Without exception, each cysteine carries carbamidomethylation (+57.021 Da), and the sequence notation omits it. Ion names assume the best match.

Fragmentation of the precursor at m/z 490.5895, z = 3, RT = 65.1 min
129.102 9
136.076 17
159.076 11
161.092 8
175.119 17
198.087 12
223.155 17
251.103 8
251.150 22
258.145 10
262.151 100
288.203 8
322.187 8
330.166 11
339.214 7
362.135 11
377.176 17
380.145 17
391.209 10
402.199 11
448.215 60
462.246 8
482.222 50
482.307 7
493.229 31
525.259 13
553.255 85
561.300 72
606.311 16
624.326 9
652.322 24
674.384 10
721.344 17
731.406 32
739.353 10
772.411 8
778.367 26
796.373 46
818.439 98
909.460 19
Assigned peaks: {"175.119": "y1 +R", "262.151": "y2 +S", "377.176": "y3 +D", "448.215": "y4 +A", "561.300": "y5 +I", "674.384": "y6 +L", "731.406": "y7 +G", "818.439": "y8 +S", "251.150": "b2 +HI", "322.187": "b3 +A", "482.222": "b4 +C", "553.255": "b5 +A", "652.322": "b6 +V", "739.353": "b7 +S", "796.373": "b8 +G", "909.460": "b9 +L", "721.344": "b7-H2O", "778.367": "b8-H2O", "223.155": "a2", "525.259": "a5", "624.326": "a6", "258.145": "AVS internal"}
Putative IDs:
* HIACAVSGLIADSR (prob. 0.99)
Chemical formula: C61H104N20O20S
Explained intensity: 78%
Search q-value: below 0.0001
Residues whose order the peaks leave open: H1-I2

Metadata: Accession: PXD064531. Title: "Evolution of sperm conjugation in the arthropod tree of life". Sample conditions: organism: Cuerna striata; material: spermatostyles (pooled from several males); extract: SDS-PAGE gel slice, in-gel tryptic digest; fraction: gel slice 3. The peptides come from proteins digested with trypsin. Spectra from Orbitrap Fusion Lumos.